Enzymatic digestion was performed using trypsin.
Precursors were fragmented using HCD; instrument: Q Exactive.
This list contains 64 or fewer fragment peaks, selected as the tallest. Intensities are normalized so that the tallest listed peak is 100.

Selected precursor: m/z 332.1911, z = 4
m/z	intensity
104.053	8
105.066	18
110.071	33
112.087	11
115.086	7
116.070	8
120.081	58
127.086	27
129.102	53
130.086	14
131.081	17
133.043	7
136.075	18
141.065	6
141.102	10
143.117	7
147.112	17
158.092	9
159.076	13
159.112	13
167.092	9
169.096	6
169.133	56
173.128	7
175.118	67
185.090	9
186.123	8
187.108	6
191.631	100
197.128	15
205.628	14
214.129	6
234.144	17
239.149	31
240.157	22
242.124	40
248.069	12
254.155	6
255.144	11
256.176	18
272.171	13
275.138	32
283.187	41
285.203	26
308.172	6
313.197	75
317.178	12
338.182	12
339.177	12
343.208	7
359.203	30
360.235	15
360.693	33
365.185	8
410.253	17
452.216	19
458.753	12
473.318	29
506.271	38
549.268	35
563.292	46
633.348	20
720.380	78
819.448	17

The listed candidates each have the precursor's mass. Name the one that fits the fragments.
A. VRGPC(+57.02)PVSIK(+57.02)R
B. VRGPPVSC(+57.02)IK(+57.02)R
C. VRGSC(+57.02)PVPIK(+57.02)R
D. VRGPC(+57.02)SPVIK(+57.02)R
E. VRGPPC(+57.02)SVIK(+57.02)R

The answer is B.

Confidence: strong, 90%
Annotated peaks: 112.09 imm(R-NH3) | 120.08 b2-NH3++ | 133.04 imm(C(cam)) | 158.09 y1-NH3+ | 175.12 y1+ | 205.63 b4++ | 239.15 b2-NH3+ | 254.16 b5++ | 256.18 b2+ | 285.20 a3+ | 313.20 b3+ | 317.18 y4++ | 343.21 y2-NH3+ | 360.24 y2+ | 360.69 y5++ | 410.25 b4+ | 458.75 y7++ | 473.32 y3+ | 633.35 y4+ | 720.38 y5+ | 819.45 y6+